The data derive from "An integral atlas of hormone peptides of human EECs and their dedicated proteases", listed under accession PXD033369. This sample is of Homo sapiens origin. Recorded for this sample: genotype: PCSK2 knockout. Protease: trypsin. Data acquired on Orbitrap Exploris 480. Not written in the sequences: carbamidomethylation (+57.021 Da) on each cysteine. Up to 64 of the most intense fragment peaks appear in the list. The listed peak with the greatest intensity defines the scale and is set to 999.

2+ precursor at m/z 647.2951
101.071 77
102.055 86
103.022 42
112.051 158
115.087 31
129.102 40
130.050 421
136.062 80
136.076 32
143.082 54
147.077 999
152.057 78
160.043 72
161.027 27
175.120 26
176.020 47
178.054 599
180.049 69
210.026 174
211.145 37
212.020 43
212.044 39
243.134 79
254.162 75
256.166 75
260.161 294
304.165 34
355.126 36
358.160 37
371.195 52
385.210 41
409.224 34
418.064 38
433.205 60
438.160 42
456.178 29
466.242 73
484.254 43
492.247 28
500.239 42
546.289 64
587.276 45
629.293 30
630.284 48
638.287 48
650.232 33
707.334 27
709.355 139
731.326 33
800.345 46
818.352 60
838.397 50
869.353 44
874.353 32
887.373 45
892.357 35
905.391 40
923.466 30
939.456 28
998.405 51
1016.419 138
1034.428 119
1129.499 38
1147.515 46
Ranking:
1. AALEDSSGSSELQ	0.99
Modified residues: none | Calculated mass: 1292.5732 Da | Precursor error: +1.9 ppm | Intensity explained: 54% | Bonds covered: 10 of 12 | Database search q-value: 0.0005 | Source protein: Epidermal growth factor receptor kinase substrate 8 (EPS8, Q12929) | Protein's organism: Homo sapiens | Measured neutral mass: 1292.576 Da | Termini: one end was not made by the enzyme
Fragment matches:
101.071 77 [Q immonium]
102.055 86 [E immonium]
103.022 42 [?]
112.051 158 [?]
115.087 31 [a2]
129.102 40 [?]
130.050 421 [y1-NH3]
136.062 80 [?]
136.076 32 [?]
143.082 54 [b2]
147.077 999 [y1]
152.057 78 [?]
160.043 72 [?]
161.027 27 [?]
175.120 26 [?]
176.020 47 [?]
178.054 599 [?]
180.049 69 [?]
210.026 174 [?]
211.145 37 [?]
212.020 43 [?]
212.044 39 [?]
243.134 79 [y2-NH3]
254.162 75 [?]
256.166 75 [b3]
260.161 294 [y2]
304.165 34 [?]
355.126 36 [?]
358.160 37 [internal LED]
371.195 52 [y3-H2O]
385.210 41 [b4]
409.224 34 [?]
418.064 38 [?]
433.205 60 [?]
438.160 42 [?]
456.178 29 [?]
466.242 73 [?]
484.254 43 [?]
492.247 28 [?]
500.239 42 [b5]
546.289 64 [?]
587.276 45 [b6]
629.293 30 [?]
630.284 48 [?]
638.287 48 [precursor-H2O 2+]
650.232 33 [?]
707.334 27 [y7]
709.355 139 [?]
731.326 33 [b8]
800.345 46 [b9-H2O]
818.352 60 [b9]
838.397 50 [?]
869.353 44 [?]
874.353 32 [?]
887.373 45 [b10-H2O]
892.357 35 [y9-NH3]
905.391 40 [b10]
923.466 30 [?]
939.456 28 [?]
998.405 51 [?]
1016.419 138 [b11-H2O]
1034.428 119 [b11]
1129.499 38 [b12-H2O]
1147.515 46 [b12]